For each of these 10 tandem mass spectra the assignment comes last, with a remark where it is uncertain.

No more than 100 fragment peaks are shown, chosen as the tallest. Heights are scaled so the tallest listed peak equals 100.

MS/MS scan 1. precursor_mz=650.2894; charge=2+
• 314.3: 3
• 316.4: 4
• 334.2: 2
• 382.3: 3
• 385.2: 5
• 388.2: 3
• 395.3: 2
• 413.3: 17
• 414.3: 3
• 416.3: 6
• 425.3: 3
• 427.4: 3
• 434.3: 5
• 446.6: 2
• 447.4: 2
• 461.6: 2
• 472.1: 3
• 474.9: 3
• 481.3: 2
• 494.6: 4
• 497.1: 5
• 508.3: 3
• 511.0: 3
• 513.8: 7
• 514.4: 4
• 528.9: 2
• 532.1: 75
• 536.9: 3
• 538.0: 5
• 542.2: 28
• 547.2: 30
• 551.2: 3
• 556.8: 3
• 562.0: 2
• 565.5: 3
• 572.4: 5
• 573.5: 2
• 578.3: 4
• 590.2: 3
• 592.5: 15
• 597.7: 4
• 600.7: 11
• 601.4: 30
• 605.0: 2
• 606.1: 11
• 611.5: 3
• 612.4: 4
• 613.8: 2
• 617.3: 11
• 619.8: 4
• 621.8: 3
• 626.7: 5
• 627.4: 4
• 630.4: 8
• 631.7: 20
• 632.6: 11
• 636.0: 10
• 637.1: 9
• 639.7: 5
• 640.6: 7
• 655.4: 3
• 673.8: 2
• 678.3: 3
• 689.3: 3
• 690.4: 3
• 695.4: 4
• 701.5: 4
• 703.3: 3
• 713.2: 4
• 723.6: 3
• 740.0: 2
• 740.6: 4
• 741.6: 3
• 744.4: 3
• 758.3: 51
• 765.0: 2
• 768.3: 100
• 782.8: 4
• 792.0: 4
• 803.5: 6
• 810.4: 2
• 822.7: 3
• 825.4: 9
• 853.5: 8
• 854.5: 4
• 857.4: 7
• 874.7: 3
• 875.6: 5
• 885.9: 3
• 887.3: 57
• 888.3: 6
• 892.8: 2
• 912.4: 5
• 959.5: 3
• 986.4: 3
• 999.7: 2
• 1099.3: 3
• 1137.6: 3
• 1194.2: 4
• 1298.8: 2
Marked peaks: 532.1 is y5 | 758.3 is y7 +LL | 887.3 is y8 +E | 986.4 is y9 +V | 413.3 is b4 | 542.2 is b5 +E | 655.4 is b6 +L | 768.3 is b7 +L | 825.4 is b8 +G | 912.4 is b9 +S | 547.2 is y6-H3PO4 | 385.2 is a4 | 601.4 is parent-H3PO4^2+ | 414.3 is b4 M+1
Call: AELVELLGSDS[Phospho]S (85%); AELVELLGS[Phospho]DSS (15%)
Precursor error: -0.0 ppm
Explained intensity: 52%
Backbone bonds with an ion: 7 of 11
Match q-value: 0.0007
Precursor neutral mass: 1298.564 Da
Residues the ladder does not order: A1-L3, D10-S12

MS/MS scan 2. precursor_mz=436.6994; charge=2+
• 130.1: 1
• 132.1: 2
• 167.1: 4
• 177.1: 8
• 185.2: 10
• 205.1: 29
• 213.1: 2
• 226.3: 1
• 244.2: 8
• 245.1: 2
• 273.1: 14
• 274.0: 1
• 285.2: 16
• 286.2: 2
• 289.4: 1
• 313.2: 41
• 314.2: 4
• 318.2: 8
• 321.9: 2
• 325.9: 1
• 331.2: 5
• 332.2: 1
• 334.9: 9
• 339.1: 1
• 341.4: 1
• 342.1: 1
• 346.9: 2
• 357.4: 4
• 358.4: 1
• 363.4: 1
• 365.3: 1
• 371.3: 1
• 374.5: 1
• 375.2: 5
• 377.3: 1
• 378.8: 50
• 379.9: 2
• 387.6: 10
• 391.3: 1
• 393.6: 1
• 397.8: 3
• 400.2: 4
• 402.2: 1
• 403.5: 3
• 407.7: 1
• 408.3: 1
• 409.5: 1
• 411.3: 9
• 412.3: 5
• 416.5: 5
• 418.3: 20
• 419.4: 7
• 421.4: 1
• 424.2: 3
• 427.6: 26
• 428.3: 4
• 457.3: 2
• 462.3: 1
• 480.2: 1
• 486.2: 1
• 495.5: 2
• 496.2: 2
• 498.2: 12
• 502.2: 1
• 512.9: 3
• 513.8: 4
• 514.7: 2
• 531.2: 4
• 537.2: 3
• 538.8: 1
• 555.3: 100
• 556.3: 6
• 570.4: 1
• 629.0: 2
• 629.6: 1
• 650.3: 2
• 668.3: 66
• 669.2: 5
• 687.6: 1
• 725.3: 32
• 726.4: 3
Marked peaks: 244.2 is y2 +PK | 411.3 is y3 +S[Phospho] | 498.2 is y4 +S | 555.3 is y5 +G | 668.3 is y6 +L | 334.9 is y6^2+ | 725.3 is y7 +G | 205.1 is b2 +FG | 318.2 is b3 +L | 375.2 is b4 +G | 313.2 is y3-H3PO4 | 400.2 is y4-H3PO4 | 537.2 is y5-H2O | 650.3 is y6-H2O | 531.2 is b6-H3PO4 | 177.1 is a2 | 387.6 is parent-H3PO4^2+ | 427.6 is parent-H2O^2+ | 556.3 is y5 M+1 | 669.2 is y6 M+1 | 726.4 is y7 M+1
Call: FGLGSS[Phospho]PK (90%); FGLGS[Phospho]SPK (5%)
Precursor error: +0.2 ppm
Explained intensity: 64%
Backbone bonds with an ion: 6 of 7
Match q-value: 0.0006
Precursor neutral mass: 871.384 Da
Residues the ladder does not order: P7-K8

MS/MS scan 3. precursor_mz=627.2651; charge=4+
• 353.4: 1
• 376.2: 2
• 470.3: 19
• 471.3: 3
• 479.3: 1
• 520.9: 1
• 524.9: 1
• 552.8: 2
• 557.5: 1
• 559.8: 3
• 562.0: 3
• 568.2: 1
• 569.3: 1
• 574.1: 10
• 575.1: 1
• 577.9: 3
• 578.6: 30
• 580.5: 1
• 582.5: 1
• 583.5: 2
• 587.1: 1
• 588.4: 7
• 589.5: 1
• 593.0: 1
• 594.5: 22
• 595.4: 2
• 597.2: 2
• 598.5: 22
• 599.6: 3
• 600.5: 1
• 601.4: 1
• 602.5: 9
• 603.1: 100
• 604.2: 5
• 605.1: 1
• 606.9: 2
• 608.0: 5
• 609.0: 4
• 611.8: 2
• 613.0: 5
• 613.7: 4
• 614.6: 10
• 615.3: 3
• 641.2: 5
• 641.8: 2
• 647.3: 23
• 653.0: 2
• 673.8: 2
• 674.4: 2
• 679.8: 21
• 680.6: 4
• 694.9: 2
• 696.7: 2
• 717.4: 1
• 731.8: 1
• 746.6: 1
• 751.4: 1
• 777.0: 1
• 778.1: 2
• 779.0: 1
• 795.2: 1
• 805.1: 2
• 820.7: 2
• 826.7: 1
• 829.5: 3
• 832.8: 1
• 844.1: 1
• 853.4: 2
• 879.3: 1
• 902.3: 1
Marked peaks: 376.2 is y6^2+ | 559.8 is y9^2+ +S[Phospho]AE | 653.0 is y11^2+ +AD | 679.8 is y17^3+ | 470.3 is b4 | 588.4 is b11-H3PO4^2+ | 829.5 is b15-H3PO4^2+ | 647.3 is y16^3+ or y17-H3PO4^3+ | 603.1 is parent-H3PO4^4+ | 471.3 is b4 M+1
Call: RSPEPHDS[Phospho]SEADS[Phospho]AEKPTHIR (40%); RSPEPHDSS[Phospho]EADS[Phospho]AEKPTHIR (30%); RS[Phospho]PEPHDSSEADS[Phospho]AEKPTHIR (15%)
Precursor neutral mass: 2505.031 Da

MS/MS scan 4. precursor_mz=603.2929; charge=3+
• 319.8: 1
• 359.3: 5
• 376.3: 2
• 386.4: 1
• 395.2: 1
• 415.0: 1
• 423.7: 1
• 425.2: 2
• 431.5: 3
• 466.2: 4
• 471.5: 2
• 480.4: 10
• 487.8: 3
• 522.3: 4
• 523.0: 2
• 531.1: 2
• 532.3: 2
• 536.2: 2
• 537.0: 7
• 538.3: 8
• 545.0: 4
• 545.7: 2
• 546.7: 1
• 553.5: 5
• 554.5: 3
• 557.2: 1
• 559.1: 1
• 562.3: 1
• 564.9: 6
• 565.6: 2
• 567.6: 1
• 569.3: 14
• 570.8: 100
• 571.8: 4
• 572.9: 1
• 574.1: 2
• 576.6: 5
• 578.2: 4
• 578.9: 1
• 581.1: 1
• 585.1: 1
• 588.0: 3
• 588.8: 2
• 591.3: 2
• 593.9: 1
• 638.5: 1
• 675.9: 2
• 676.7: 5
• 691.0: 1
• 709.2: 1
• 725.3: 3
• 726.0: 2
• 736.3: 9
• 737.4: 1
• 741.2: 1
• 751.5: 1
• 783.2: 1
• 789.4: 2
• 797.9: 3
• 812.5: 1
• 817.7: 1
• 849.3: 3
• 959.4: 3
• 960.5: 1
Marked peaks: 569.3 is y5 | 736.3 is y6 +S[Phospho] | 849.3 is y7 +L | 959.4 is b8 | 480.4 is b8^2+ | 431.5 is b8-H3PO4^2+ | 487.8 is b9-H3PO4^2+ | 570.8 is parent-H3PO4^3+ | 737.4 is y6 M+1 | 960.5 is b8 M+1
Call: HRLS[Phospho]SQGLLS[Phospho]PIPSR (60%); HRLSS[Phospho]QGLLS[Phospho]PIPSR (40%)
Precursor neutral mass: 1806.857 Da

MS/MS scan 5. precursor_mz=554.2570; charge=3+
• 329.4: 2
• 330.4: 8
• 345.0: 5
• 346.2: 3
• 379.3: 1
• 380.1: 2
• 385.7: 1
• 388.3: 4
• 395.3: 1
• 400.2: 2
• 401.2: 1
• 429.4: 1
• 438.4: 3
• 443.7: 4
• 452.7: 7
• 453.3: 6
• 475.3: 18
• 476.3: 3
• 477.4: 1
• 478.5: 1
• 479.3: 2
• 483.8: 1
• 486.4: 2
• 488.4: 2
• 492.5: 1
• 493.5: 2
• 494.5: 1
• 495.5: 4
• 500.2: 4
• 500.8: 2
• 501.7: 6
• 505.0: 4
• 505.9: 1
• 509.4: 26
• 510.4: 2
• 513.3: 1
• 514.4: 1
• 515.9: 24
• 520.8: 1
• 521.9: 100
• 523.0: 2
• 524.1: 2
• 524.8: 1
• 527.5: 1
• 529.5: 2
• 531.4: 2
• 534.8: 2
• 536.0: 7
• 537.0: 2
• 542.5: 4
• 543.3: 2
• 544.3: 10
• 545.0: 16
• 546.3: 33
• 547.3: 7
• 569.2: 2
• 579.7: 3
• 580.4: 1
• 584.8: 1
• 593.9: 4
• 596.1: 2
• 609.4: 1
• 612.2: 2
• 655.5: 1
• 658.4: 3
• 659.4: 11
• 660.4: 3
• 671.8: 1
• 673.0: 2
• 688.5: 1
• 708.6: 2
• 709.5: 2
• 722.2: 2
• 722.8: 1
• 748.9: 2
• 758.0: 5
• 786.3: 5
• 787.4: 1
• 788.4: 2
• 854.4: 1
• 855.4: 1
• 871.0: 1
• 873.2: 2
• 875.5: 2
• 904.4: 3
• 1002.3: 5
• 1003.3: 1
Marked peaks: 475.3 is y4 | 546.3 is y5 +A | 659.4 is y6 +I | 788.4 is y7 +E | 875.5 is y8 +S | 438.4 is y8^2+ | 544.3 is b4 | 786.3 is b6 +EL | 1002.3 is b8 +SE | 501.7 is b8^2+ | 593.9 is b10^2+ +IA | 658.4 is b11^2+ +E | 758.0 is b13^2+ +QA | 904.4 is b8-H3PO4 | 452.7 is b8-H3PO4^2+ | 509.4 is b9-H3PO4^2+ | 545.0 is b10-H3PO4^2+ | 521.9 is parent-H3PO4^3+ | 476.3 is y4 M+1 | 547.3 is y5 M+1 | 660.4 is y6 M+1 | 787.4 is b6 M+1 | 1003.3 is b8 M+1
Call: GS[Phospho]YRELSEIAEQAK (95%)
Precursor error: -0.8 ppm
Explained intensity: 63%
Backbone bonds with an ion: 8 of 13
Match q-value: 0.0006
Precursor neutral mass: 1659.749 Da
Residues the ladder does not order: G1-R4, E5-L6, Q12-A13

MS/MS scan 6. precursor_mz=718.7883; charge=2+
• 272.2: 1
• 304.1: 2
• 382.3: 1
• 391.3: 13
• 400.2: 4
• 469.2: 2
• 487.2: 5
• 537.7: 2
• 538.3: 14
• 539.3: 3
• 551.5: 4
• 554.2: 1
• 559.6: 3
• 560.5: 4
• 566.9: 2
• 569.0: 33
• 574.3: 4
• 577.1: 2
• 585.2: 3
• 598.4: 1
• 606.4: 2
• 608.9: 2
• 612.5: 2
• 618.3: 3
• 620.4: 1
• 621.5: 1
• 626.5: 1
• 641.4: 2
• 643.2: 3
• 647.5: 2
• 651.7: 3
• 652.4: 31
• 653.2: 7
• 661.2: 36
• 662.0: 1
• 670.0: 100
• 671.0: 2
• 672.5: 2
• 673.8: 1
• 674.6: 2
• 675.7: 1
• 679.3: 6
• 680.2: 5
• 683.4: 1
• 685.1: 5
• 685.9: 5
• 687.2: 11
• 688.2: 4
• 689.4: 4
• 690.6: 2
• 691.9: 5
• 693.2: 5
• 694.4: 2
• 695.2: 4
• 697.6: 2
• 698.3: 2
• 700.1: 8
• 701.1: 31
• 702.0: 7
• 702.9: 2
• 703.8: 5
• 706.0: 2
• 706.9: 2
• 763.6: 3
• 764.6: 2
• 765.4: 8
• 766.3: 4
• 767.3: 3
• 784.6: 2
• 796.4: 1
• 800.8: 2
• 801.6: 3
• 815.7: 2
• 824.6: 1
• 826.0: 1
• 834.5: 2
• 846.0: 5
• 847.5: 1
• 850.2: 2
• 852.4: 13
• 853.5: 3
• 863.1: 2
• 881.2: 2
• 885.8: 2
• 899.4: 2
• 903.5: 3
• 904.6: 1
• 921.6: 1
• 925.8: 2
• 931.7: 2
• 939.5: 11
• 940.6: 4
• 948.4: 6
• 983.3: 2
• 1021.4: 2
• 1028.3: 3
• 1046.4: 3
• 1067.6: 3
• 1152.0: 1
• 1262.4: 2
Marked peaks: 304.1 is y2 +ER | 391.3 is y3 +S | 538.3 is y4 +F | 652.4 is y5 +N | 765.4 is y6 +L | 852.4 is y7 +S | 939.5 is y8 +S | 1067.6 is y9 +Q | 585.2 is b5 | 899.4 is b8 +SLN | 1046.4 is b9 +F | 1262.4 is b11 +SE | 834.5 is y7-H2O | 569.0 is y10-H3PO4^2+ | 272.2 is b3-H3PO4 | 400.2 is b4-H3PO4 | 487.2 is b5-H3PO4 | 574.3 is b6-H3PO4 | 687.2 is b7-H3PO4 | 948.4 is b9-H3PO4 | 1028.3 is b9-H2O | 670.0 is parent-H3PO4^2+ | 539.3 is y4 M+1 | 653.2 is y5 M+1 | 688.2 is b7-H3PO4 M+1 | 766.3 is y6 M+1 | 853.5 is y7 M+1 | 940.6 is y8 M+1
Call: SDS[Phospho]QSSLNFSER (90%); S[Phospho]DSQSSLNFSER (5%)
Precursor error: +0.3 ppm
Explained intensity: 55%
Backbone bonds with an ion: 9 of 11
Precursor neutral mass: 1435.562 Da
Residues the ladder does not order: S1-S3

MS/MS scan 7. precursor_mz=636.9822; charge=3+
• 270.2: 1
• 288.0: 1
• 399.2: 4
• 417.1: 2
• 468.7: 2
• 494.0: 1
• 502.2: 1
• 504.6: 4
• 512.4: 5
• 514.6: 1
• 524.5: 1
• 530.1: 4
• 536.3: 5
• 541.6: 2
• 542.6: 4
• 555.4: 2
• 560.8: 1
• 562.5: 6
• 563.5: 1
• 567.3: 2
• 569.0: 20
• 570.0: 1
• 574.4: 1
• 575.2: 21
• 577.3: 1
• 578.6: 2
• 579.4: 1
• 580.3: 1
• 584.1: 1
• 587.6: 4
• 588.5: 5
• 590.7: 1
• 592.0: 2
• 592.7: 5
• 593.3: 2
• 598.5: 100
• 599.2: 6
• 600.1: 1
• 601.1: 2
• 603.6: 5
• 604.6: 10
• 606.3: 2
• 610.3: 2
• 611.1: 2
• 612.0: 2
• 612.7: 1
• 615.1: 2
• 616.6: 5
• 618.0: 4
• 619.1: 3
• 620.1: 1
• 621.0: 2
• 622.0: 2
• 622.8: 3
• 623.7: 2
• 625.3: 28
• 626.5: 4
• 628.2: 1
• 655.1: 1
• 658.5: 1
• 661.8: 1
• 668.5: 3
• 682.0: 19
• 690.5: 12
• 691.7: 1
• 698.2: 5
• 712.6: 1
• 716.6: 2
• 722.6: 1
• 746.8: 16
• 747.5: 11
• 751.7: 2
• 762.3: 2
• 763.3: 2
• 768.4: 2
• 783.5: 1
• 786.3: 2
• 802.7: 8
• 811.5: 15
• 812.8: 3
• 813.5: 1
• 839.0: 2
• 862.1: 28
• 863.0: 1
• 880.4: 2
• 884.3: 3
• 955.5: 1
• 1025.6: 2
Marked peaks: 668.5 is y5 | 884.3 is y7 +TD | 562.5 is y10^2+ +PAA | 690.5 is y12^2+ +QQ | 746.8 is y13^2+ +I | 811.5 is y14^2+ +E | 862.1 is y15^2+ +T | 575.2 is y15^3+ | 598.5 is y16^3+ +A | 786.3 is b7 | 698.2 is y13-H3PO4^2+ | 802.7 is y14-H2O^2+ | 399.2 is b4-H2O | 768.4 is b7-H2O | 604.6 is parent-H3PO4^3+
Call: DATEIQQPAATDIS[Phospho]IKK (90%); DATEIQQPAAT[Phospho]DISIKK (10%)
Precursor error: +0.3 ppm
Explained intensity: 51%
Backbone bonds with an ion: 8 of 16
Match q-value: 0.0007
Precursor neutral mass: 1907.925 Da
Residues the ladder does not order: P8-A10, T11-D12, I13-K17

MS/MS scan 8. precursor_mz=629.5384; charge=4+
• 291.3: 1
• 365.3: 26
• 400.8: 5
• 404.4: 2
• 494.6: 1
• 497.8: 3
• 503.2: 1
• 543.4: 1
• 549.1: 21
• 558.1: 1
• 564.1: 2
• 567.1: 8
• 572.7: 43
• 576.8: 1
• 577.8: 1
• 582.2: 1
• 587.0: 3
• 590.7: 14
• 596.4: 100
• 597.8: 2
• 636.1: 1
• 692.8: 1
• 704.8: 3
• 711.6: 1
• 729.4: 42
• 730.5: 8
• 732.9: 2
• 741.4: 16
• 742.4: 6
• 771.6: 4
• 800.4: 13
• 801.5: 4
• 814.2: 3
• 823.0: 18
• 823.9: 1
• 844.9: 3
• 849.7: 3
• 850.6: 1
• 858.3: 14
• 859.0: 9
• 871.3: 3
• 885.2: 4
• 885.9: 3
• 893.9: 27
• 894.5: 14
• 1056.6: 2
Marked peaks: 729.4 is y7 | 365.3 is y7^2+ | 800.4 is y8 +A | 871.3 is y9 +A | 859.0 is y16^2+ | 741.4 is b13^2+ | 823.0 is b14^2+ +Y | 549.1 is b14^3+ | 858.3 is b15^2+ +A | 572.7 is b15^3+ | 596.4 is b16^3+ +A | 1056.6 is b19^2+ +PEV | 704.8 is b19^3+ | 587.0 is b11-H3PO4^2+ | 844.9 is b16-H3PO4^2+ | 893.9 is b16^2+ or b17-H3PO4^2+ | 730.5 is y7 M+1 | 801.5 is y8 M+1
Call: DGHFLKTSC[Carbamidomethyl]GS[Phospho]PNYAAPEVISGK (55%); DGHFLKTS[Phospho]C[Carbamidomethyl]GSPNYAAPEVISGK (30%); DGHFLKT[Phospho]SC[Carbamidomethyl]GSPNYAAPEVISGK (10%)
Precursor neutral mass: 2514.124 Da

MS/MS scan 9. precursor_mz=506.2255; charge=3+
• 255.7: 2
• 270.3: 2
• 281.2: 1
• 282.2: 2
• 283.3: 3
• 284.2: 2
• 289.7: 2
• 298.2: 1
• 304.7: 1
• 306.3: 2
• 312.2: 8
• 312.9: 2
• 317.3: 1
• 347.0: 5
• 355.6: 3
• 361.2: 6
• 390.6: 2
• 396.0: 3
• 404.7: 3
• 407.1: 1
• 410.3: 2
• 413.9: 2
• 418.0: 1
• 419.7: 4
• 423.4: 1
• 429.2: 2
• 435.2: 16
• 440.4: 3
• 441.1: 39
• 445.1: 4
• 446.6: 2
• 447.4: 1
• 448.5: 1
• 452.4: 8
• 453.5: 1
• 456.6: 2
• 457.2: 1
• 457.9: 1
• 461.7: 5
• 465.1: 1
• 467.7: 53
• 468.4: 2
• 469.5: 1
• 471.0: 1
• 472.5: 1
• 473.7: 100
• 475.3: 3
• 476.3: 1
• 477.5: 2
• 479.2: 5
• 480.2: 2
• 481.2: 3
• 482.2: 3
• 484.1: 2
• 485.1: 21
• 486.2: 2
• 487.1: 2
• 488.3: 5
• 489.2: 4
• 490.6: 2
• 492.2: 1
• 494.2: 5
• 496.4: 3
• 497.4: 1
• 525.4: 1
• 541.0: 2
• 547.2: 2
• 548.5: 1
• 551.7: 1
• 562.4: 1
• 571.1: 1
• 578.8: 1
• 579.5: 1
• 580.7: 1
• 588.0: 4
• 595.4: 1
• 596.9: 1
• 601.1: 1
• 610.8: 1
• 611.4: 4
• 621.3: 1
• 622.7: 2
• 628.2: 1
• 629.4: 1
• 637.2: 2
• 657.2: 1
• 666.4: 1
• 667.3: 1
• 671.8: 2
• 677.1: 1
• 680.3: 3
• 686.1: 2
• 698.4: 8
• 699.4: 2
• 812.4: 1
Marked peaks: 611.4 is y5 | 698.4 is y6 +S | 435.2 is b3-NH3 | 361.2 is b6-H3PO4^2+ | 404.7 is b7-H3PO4^2+ | 441.1 is y8-H3PO4^2+ or b4-H3PO4 | 473.7 is parent-H3PO4^3+ | 699.4 is y6 M+1
Call: S[Phospho]RKSS[Phospho]LSFM[Oxidation]GIK (45%); SRKS[Phospho]S[Phospho]LSFM[Oxidation]GIK (25%); S[Phospho]RKS[Phospho]SLSFM[Oxidation]GIK (25%)
Precursor neutral mass: 1515.655 Da

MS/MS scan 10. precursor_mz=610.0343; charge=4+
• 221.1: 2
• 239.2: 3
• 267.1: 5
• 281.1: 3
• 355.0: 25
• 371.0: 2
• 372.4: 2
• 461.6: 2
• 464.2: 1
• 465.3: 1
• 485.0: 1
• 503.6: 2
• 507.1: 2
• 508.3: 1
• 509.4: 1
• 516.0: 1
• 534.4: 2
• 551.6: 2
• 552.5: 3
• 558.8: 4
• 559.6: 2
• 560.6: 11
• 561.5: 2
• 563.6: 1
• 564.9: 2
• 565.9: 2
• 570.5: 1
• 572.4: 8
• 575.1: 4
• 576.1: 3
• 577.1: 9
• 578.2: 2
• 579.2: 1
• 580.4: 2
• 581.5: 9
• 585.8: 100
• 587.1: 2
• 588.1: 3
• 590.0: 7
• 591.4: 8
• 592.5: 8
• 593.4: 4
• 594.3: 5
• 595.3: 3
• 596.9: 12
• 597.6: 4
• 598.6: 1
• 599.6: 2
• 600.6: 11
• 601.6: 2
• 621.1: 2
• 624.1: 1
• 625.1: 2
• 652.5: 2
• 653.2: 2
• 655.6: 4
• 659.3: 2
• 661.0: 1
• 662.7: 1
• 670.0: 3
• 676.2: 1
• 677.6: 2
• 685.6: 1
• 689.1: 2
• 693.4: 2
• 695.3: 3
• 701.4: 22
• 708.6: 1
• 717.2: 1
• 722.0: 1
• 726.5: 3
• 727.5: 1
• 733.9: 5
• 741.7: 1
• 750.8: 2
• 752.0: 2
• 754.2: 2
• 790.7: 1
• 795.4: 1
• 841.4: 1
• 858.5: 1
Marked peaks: 239.2 is b2 +TH | 670.0 is b12^2+ | 701.4 is y19-H3PO4^3+ | 221.1 is b2-H2O | 621.1 is b12-H3PO4^2+ | 677.6 is b13-H3PO4^2+ | 585.8 is parent-H3PO4^4+
Call: THGS[Phospho]GSSYRDPLLQNQEDKPK (35%); THGSGS[Phospho]SYRDPLLQNQEDKPK (25%); THGSGSS[Phospho]YRDPLLQNQEDKPK (15%); T[Phospho]HGSGSSYRDPLLQNQEDKPK (10%)
Precursor neutral mass: 2436.108 Da

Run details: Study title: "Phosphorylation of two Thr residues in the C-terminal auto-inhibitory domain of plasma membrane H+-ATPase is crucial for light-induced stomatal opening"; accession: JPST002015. The analysed material came from Arabidopsis thaliana. Guard cell protoplasts stopped with TCA; urea lysis, reduction/alkylation, Lys-C/trypsin digestion, phosphopeptide enrichment by HAMMOC (lactic acid-modified titania); nanoLC-MS/MS on C18, LTQ-Orbitrap, DDA top-10. Protein cleavage by trypsin. MS instrument: LTQ Orbitrap. Fragment m/z values are accurate only to about 0.5.